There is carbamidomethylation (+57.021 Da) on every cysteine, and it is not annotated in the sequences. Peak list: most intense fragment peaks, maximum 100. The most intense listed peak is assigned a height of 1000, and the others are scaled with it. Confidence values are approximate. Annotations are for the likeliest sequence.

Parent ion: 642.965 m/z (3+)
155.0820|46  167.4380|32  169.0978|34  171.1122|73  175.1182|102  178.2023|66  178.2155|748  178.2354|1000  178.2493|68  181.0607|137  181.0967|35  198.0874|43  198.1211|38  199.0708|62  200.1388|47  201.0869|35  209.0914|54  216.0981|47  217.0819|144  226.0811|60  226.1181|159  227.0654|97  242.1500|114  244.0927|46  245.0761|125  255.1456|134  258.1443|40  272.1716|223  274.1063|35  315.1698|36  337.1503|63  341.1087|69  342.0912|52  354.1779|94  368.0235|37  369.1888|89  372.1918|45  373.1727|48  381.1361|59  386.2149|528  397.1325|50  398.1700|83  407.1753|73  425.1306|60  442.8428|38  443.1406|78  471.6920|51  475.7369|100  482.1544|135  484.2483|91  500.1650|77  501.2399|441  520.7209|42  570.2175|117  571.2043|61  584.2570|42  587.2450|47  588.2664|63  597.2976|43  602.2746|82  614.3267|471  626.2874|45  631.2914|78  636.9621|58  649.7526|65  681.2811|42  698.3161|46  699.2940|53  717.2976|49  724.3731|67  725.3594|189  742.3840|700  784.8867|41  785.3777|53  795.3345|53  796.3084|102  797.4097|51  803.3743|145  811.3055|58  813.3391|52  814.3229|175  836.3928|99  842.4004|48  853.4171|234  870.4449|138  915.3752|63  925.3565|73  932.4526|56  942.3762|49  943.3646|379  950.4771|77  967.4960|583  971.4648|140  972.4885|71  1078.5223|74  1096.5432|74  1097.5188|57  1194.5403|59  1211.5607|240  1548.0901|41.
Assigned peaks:
y1+ +R 175.1182
y2+ +P 272.1716
y3+ +N 386.2149
y4+ +D 501.2399
y5+ +L 614.3267
y6+ +Q 742.3840
y7+ +Q 870.4449
y8+ +P 967.4960
y8++ 484.2483
y9+ +E 1096.5432
y10+ +D 1211.5607
y14++ 784.8867
y15++ +D 842.4004
b2+ +QD 244.0927
y2-NH3+ 255.1456
y3-NH3+ 369.1888
y5-NH3+ 597.2976
y6-H2O+ 724.3731
y6-NH3+ 725.3594
y7-NH3+ 853.4171
y8-NH3+ 950.4771
y8-NH3++ 475.7369
y9-H2O+ 1078.5223
y10-NH3+ 1194.5403
b2-H2O+ 226.0811
b2-NH3+ 227.0654
b3-H2O+ 341.1087
b3-NH3+ 342.0912
b4-NH3+ 443.1406
b5-NH3+ 500.1650
b6-H2O+ 570.2175
b6-NH3+ 571.2043
b7-H2O+ 698.3161
b7-NH3+ 699.2940
b8-H2O+ 813.3391
b8-NH3+ 814.3229
b8-H2O++ 407.1753
b9-H2O+ 942.3762
b9-NH3+ 943.3646
b9-H2O++ 471.6920
a2+ 216.0981
parent-H2O+++ 636.9621
int DT-H2O 199.0708
int AK 200.1388
int DT 217.0819
int PQ 226.1181
int QL 242.1500
int DE 245.0761
int PQQ 354.1779
int KDE 373.1727
Best candidate: QDDTGAKDEPQQLDNPR
P(correct): 0.99
PTMs: none; Theoretical neutral mass: 1925.8715 Da; Explained intensity: 60%; Backbone bonds with an ion: 12 of 16; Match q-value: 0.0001; Neutral mass: 1925.873 Da; Order not fixed by the main ion series: Q1-D2, T4-K7

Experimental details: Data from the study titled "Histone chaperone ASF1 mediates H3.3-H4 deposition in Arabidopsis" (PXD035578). Sample organism: Arabidopsis thaliana. Protein cleavage by trypsin. Dissociation method: HCD.